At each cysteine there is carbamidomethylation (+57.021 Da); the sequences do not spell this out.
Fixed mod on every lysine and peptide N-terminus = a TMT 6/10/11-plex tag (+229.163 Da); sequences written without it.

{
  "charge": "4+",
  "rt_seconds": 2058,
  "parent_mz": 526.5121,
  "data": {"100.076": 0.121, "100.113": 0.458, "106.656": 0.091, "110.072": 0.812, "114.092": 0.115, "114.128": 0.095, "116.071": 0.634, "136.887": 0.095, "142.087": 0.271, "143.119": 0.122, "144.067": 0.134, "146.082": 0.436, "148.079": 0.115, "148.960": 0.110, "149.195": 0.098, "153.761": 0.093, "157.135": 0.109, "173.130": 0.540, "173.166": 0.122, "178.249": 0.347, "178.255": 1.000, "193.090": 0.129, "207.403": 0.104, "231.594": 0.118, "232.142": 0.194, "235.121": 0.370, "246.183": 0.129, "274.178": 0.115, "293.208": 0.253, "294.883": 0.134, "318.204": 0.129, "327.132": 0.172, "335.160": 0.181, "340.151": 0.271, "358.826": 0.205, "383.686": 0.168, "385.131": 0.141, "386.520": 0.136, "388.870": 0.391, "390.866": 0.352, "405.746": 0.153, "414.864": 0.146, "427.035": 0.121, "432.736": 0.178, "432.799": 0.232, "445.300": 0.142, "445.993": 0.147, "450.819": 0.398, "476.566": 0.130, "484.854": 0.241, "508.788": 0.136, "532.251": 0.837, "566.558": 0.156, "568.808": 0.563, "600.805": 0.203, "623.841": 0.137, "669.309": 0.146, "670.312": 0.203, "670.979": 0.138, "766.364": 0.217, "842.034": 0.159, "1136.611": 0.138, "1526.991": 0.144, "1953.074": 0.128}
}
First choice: RGAVM(ox)NPNDHPHGGGEGR
Confidence: 0.75
Other possibilities: another sequence or form, 0.25
Assignments: 532.251 = y6, 110.072 = immonium H, 340.151 = y10+++, 766.364 = y8, 600.805 = b9++, 232.142 = y2, 335.160 = y7++, 327.132 = internal PND, 383.686 = y8++, 669.309 = y7, 1136.611 = b9-CH4SO

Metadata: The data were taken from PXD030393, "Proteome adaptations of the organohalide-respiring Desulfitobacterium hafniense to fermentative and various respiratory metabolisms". Source species: Desulfitobacterium hafniense DCB-2. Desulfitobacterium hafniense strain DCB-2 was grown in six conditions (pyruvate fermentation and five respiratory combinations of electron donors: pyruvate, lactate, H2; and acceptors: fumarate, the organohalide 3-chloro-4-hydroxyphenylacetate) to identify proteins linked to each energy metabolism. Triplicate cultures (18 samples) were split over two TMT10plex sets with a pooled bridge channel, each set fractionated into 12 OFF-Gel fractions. The sample: strain: DCB-2; material: cells; extract: OFF-Gel peptide fraction; fraction: 10. The proteins were cleaved with trypsin. Fragmentation was carried out by HCD, with Orbitrap Fusion Lumos as the instrument.